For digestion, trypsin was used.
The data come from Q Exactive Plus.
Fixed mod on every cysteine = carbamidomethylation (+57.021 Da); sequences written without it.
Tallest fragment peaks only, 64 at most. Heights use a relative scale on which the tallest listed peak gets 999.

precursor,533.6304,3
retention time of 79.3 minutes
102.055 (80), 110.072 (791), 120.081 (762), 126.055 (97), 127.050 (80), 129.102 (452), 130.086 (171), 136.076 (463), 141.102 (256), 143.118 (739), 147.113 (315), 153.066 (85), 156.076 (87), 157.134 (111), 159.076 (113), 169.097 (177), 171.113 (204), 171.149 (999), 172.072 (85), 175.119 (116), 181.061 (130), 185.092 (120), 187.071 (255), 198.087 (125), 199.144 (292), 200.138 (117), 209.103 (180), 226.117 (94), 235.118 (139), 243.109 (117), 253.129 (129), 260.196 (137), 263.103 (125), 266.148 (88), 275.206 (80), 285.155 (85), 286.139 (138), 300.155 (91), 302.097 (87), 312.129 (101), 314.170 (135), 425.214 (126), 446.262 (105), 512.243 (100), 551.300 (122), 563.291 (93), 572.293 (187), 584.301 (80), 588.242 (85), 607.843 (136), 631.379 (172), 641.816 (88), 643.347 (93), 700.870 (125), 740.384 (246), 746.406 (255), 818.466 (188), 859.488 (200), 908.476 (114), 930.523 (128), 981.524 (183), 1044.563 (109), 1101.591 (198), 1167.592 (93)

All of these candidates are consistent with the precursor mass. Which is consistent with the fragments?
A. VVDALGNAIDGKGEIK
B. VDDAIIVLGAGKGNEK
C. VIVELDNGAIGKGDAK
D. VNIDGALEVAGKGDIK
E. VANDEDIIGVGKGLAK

VVDALGNAIDGKGEIK, choice A. Count of matched b and y ions: 15 for A, 1 for B, 1 for C, 2 for D and 3 for E.

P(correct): 99%
Marked peaks: {"y1": 147.113, "y2": 260.196, "y4": 446.262, "y6": 631.379, "y7": 746.406, "y8": 859.488, "y9": 930.523, "y10": 1044.563, "y11": 1101.591, "y11++": 551.300, "y12++": 607.843, "y14++": 700.870, "b2": 199.144, "b3": 314.170, "b8": 740.384, "y1-H2O": 129.102, "y1-NH3": 130.086, "a2": 171.149, "int(GNA)": 243.109, "int(LGN)": 285.155, "int(VDA)": 286.139, "int(DAL)": 300.155, "imm. E": 102.055}